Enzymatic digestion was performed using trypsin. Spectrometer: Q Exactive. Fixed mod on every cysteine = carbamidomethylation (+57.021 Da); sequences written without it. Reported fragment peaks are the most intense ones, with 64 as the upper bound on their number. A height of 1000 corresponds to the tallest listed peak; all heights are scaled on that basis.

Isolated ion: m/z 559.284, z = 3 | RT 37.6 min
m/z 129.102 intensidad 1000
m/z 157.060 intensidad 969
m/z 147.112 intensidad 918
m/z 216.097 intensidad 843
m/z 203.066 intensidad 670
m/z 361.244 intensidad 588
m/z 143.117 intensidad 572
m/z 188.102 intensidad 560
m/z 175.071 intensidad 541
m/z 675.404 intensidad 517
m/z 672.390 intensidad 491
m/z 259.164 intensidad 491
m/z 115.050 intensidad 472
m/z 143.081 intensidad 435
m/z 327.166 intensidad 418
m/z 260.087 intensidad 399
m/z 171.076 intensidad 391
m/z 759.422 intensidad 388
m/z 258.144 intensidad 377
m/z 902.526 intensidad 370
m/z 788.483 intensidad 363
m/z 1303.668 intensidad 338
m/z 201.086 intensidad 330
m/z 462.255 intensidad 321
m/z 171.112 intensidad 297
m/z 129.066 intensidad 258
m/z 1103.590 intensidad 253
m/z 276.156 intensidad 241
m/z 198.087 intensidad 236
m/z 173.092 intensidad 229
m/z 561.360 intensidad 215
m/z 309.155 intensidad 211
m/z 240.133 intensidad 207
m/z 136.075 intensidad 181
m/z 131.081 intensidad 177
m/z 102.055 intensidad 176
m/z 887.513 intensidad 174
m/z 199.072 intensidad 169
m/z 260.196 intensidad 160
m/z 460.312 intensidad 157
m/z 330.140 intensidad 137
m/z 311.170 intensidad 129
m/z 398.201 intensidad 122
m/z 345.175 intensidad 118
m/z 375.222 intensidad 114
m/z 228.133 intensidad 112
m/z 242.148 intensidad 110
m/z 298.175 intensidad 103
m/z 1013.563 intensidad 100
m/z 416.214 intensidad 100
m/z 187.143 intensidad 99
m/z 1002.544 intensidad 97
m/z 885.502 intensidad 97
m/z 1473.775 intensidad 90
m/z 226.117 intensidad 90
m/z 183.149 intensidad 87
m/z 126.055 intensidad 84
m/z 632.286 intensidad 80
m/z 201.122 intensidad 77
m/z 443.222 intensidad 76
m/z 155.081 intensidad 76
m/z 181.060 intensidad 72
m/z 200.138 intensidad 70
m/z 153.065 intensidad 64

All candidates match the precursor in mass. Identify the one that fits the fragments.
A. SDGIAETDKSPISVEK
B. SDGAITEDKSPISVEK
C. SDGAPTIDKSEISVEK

Best fit: A
The matched b and y ions number 13 for A, 11 for B and 8 for C.

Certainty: almost certain
Assigned peaks: 129.10 = y1-H2O, 147.11 = y1, 203.07 = b2, 175.07 = a2, 672.39 = y6, 327.17 = int TDK-H2O, 260.09 = b3, 759.42 = y7, 258.14 = y2-H2O, 1303.67 = y12, 462.26 = y4, 1103.59 = y10, 276.16 = y2, 102.06 = E immonium, 887.51 = y8, 345.18 = int TDK, 375.22 = y3, 242.15 = int GIA, 298.18 = int SPI, 1002.54 = y9, 1473.78 = y14